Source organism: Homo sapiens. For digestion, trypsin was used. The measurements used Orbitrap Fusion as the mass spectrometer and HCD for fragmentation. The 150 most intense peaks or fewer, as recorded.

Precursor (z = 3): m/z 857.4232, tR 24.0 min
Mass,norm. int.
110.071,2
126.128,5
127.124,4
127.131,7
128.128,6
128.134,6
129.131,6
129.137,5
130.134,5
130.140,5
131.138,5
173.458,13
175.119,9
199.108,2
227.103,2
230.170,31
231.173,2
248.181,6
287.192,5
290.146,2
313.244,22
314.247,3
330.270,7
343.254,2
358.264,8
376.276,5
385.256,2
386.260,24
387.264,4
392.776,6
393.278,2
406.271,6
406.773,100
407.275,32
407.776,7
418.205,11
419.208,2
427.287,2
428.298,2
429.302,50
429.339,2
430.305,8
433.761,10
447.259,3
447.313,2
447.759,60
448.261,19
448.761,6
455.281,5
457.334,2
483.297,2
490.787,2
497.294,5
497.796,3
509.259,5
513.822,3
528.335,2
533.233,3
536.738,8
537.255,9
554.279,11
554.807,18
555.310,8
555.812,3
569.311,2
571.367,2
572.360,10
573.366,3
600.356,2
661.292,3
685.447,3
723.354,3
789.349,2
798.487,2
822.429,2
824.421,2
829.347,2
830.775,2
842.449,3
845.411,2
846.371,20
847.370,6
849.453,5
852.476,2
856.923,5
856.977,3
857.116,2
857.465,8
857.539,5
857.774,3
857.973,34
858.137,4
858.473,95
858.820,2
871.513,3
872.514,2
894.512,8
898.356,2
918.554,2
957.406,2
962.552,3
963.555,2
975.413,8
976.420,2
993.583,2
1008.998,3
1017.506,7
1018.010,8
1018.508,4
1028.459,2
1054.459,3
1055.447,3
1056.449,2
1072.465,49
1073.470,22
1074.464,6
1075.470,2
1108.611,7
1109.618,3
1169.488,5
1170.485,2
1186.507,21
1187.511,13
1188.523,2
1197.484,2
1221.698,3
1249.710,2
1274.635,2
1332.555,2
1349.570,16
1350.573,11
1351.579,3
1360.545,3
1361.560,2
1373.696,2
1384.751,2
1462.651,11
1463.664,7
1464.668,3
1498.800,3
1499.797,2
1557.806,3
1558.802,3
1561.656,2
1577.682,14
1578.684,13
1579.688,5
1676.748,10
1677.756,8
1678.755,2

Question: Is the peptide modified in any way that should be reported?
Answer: Yes: a TMT 6/10/11-plex tag on the N-terminus, trioxidation on C3 and a TMT 6/10/11-plex tag on K4.

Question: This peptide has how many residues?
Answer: Length: 18 residues.

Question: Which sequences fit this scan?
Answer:
  [TMT6plex]-GVC[Trioxidation]K[TMT6plex]VDLYNPEGQQDQDR | 90%

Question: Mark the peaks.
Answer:
- y1, 175.119
- y2, 290.146
- y3, 418.205
- y4, 533.233
- y5, 661.292
- y6, 789.349
- y7, 846.371
- y8, 975.413
- y9, 1072.465
- y9++, 536.738
- y10, 1186.507
- y11, 1349.570
- y12, 1462.651
- y13, 1577.682
- y14, 1676.748
- y15++, 1017.506
- b1, 287.192
- b2, 386.260
- b3, 537.255
- b4, 894.512
- b4++, 447.759
- b5, 993.583
- b5++, 497.294
- b6, 1108.611
- b6++, 554.807
- b7, 1221.698
- b8, 1384.751
- b9, 1498.800
- y7-NH3, 829.347
- y8-H2O, 957.406
- y9-H2O, 1054.459
- y9-NH3, 1055.447
- y10-NH3, 1169.488
- y11-NH3, 1332.555
- y15-NH3++, 1008.998
- a2, 358.264
- a3, 509.259
- internal PE-CO, 199.108
- internal PE, 227.103
- internal K[TMT6plex]V-CO, 429.339
- internal K[TMT6plex]V, 457.334
- internal K[TMT6plex]VD, 572.360
- internal K[TMT6plex]VDL, 685.447
- internal C[Trioxidation]K[TMT6plex]VD, 723.354
- cleaved tag, 230.170
- tag reporter, 126.128
- tag reporter, 127.124
- tag reporter, 127.131
- tag reporter, 128.128
- tag reporter, 128.134
- tag reporter, 129.131
- tag reporter, 129.137
- tag reporter, 130.134
- tag reporter, 130.140
- tag reporter, 131.138
- cleaved tag iso1, 231.173
- b2 iso1, 387.264
- y3 iso1, 419.208
- b4++ iso1, 448.261
- b4++ iso2, 448.761
- b5++ iso1, 497.796
- b6++ iso1, 555.310
- b6++ iso2, 555.812
- internal K[TMT6plex]VD iso1, 573.366
- y7 iso1, 847.370
- y8 iso1, 976.420
- y15++ iso1, 1018.010
- y15++ iso2, 1018.508
- y9-NH3 iso1, 1056.449
- y9 iso1, 1073.470
- y9 iso2, 1074.464
- y9 iso3, 1075.470
- b6 iso1, 1109.618
- y10-NH3 iso1, 1170.485
- y10 iso1, 1187.511
- y10 iso2, 1188.523
- y11 iso1, 1350.573
- y11 iso2, 1351.579
- y12 iso1, 1463.664
- y12 iso2, 1464.668
- b9 iso1, 1499.797
- y13 iso1, 1578.684
- y13 iso2, 1579.688
- y14 iso1, 1677.756
- y14 iso2, 1678.755

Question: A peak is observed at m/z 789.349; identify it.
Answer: m/z 789.349 is due to y6, that is, the last 6 residues (QQDQDR), charge 1+.

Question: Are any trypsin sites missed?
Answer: 1, C-terminal to K4.